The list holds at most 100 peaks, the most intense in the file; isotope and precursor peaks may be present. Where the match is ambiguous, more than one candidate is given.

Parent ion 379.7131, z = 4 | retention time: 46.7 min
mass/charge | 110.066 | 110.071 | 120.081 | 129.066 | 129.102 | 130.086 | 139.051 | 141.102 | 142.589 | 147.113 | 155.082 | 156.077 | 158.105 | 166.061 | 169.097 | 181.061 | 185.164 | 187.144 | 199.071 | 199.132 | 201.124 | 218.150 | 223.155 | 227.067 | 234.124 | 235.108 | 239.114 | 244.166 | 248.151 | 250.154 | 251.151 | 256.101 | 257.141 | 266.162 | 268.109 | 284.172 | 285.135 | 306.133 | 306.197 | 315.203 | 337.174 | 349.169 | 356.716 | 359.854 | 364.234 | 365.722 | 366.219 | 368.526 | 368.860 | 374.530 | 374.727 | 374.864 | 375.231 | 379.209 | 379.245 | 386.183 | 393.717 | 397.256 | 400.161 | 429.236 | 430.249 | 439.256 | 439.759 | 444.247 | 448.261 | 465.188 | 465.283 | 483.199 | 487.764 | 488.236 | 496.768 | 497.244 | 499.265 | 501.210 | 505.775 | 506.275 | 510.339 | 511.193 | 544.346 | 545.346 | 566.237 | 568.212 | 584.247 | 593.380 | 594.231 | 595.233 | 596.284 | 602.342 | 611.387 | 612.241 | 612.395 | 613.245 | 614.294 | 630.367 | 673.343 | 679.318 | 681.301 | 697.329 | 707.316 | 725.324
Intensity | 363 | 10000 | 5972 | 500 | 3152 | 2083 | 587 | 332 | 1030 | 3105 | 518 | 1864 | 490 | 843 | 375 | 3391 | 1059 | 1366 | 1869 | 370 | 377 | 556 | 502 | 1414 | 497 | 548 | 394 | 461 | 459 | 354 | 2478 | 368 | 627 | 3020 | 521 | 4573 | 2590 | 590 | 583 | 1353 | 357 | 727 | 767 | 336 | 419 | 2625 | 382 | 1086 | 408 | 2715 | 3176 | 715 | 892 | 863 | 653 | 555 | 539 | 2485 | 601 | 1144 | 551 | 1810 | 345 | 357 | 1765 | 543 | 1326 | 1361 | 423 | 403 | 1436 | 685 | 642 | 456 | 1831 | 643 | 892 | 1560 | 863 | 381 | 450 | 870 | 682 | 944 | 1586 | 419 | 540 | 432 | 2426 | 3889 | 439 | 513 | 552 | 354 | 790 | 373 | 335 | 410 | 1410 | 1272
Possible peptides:
1. IDGHLHIAASSVPAK (confidence 0.99)
Calculated mass: 1514.8205 Da
Precursor mass error: +1.8 ppm
Share of listed intensity explained: 21%
Bond coverage: 6 of 14
Assigned peaks: 110.071 Imm-H, 129.102 y1-H2O+, 147.113 y1+, 130.086 y1-NH3+, 315.203 y3+, 429.236 b8++, 673.343 b6+, 499.265 b10-H2O++, 218.150 y2+, 393.717 b7++, 158.105 y3++, 364.234 LHI internal, 201.124 a2+, 337.174 b6++

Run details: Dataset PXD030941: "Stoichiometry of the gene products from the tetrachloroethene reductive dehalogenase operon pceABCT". The sample derives from Dehalobacter restrictus. Proteins were proteolysed with trypsin. These are HCD spectra acquired on Orbitrap Exploris 480.